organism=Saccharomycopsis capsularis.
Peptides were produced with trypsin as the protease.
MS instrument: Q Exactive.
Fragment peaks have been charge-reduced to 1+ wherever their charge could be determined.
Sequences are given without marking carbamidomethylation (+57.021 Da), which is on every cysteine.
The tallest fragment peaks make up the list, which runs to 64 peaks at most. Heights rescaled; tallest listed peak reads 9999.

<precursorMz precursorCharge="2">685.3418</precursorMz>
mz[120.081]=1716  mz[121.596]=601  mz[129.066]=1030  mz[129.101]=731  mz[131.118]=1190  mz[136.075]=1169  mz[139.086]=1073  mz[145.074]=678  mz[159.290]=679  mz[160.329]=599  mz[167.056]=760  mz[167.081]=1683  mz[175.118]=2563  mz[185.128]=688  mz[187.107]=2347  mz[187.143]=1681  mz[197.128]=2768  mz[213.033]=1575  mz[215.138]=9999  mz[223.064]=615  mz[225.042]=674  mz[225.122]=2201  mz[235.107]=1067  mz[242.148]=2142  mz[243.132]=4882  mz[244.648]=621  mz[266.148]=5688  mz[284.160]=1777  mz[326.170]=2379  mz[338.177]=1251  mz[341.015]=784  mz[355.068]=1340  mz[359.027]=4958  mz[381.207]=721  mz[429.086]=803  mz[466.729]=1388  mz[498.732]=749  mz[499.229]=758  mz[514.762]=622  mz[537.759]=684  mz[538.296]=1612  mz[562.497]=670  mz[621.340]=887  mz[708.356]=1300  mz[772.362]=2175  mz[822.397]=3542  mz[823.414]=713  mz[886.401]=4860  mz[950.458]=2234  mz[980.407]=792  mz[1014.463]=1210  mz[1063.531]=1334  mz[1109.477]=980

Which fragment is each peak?
175.118  y1
338.177  y2
538.296  y4
772.362  y6
886.401  y7
1014.463  y8
243.132  b2
950.458  y8-CH4SO
498.732  y8-H2O^2
225.122  b2-H2O
215.138  a2
136.075  imm. Y
499.229  y8-H2O^2 isotope

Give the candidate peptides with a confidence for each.
EILQNSM[Oxidation]SLYR (prob. 0.99)

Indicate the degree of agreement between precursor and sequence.
Theoretical m/z = 685.3427, thus error = -1.2 ppm.

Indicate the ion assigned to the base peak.
m/z 215.138 is identified as a2, representing the first 2 residues (EI), charge 1+, minus CO.

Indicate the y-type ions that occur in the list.
y1, y2, y4, y6, y7 and y8.

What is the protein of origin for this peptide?
Succinate dehydrogenase [ubiquinone] iron-sulfur subunit, mitochondrial (DASC09_049150, A0AAV5QSM2, Saccharomycopsis crataegensis), residues 220 to 230.